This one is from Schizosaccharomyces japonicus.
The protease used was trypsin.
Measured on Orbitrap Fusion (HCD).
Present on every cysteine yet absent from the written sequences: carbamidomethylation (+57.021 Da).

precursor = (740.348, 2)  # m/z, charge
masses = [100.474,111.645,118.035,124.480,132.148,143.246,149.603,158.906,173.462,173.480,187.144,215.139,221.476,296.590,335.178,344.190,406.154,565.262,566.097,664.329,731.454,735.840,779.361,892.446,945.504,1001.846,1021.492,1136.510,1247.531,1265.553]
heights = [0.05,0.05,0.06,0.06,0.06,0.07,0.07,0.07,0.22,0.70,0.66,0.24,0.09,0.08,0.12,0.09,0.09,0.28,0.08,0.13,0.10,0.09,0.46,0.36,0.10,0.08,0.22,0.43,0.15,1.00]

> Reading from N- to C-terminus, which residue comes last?
Lysine, symbol K.

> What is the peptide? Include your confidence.
TIEDELDVTEGMK (0.99)

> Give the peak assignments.
mz,ion
335.18,y3
565.26,y5
664.33,y6
779.36,y7
892.45,y8
1021.49,y9
1136.51,y10
1265.55,y11
215.14,b2
1247.53,y11-H2O
187.14,a2

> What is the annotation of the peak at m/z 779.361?
What appears at m/z 779.361 is y7, namely the last 7 residues (DVTEGMK), charge 1+.